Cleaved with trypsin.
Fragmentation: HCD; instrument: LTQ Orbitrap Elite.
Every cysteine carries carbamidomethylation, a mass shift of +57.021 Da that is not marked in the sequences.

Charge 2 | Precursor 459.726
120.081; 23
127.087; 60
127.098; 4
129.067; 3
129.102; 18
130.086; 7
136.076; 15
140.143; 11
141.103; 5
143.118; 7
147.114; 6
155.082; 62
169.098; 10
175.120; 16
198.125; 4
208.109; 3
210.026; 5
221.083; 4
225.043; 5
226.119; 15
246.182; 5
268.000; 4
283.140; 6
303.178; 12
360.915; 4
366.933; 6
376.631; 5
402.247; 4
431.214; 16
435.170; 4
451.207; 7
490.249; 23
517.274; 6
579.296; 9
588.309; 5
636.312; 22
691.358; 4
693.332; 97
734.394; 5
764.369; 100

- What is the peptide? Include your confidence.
  GPAGGFEQR
Match probability: 99%
Next best: none

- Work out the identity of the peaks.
  F immonium = 120.081, a2 = 127.087, int. AG = 129.067, int. PA-CO = 141.103, b2 = 155.082, int. PA = 169.098, y1 = 175.120, a3 = 198.125, b3-H2O = 208.109, b3 = 226.119, b4 = 283.140, y2 = 303.178, y8^2+ = 431.214, y4 = 579.296, y5 = 636.312, y6 = 693.332, y7 = 764.369

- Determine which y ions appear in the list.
  y1, y2, y4, y5, y6, y7 and y8.